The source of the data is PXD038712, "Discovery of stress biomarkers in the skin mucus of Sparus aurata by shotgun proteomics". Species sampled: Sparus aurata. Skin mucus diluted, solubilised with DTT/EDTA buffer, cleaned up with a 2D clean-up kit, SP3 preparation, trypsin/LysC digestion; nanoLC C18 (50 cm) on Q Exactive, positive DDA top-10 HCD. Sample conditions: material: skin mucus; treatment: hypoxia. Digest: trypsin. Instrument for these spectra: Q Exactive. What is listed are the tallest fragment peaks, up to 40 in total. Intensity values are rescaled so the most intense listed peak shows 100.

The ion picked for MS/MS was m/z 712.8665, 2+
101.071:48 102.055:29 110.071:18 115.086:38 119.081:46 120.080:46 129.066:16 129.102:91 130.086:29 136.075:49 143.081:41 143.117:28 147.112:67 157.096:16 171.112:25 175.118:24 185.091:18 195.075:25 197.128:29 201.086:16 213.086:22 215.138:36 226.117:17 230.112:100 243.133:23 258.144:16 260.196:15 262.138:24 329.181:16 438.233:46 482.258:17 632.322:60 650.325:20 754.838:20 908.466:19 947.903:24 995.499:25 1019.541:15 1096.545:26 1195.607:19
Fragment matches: y1 = 147.112; y4 = 482.258; y8 = 908.466; y9 = 995.499; y10 = 1096.545; y11 = 1195.607; b2 = 230.112; b3 = 329.181; y1-18 = 129.102; y1-17 = 130.086; b2-17 = 213.086; Imm-Q = 101.071; Imm-Y = 136.075
Candidates, best first:
1) TQVTSPDTLYTAK (99%)
Mods: none
Formula: C62H101N15O23
Theoretical neutral mass: 1423.7195 Da
Mass error: -0.7 ppm
Explained intensity: 42%
Protein: Afadin (AFDN, A0A671V565)
Position in protein: 1708-1720
Organism: Sparus aurata
Observed mass: 1423.718 Da
Order not fixed by the main ion series: T1-Q2, P6-L9, Y10-A12